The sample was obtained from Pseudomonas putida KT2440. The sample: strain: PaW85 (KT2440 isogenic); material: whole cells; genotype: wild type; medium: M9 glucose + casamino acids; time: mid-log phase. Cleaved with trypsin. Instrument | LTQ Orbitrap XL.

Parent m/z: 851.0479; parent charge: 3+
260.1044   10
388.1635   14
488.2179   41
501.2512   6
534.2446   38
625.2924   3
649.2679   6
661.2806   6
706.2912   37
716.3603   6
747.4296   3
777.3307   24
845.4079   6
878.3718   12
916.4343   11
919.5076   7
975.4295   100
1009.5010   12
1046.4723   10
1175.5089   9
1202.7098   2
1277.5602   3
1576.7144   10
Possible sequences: {"MQQLC[+57.0215]PDKEFVEAPTAGN[+0.9840]GAAC[+57.0215]R": "high"}
Calculated monoisotopic mass: 2550.1301 Da; Error: -3.2 ppm; Explained intensity: 89%; Backbone bonds with an ion: 13 of 22; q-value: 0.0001; Neutral mass: 2550.122 Da
Ions assigned:
534.2446,y5
649.2679,y6
706.2912,y7
777.3307,y8
878.3718,y9
975.4295,y10
488.2179,y10++
1046.4723,y11
1175.5089,y12
260.1044,b2
388.1635,b3
501.2512,b4
661.2806,b5
1277.5602,b10
1576.7144,b13
716.3603,int PDKEFV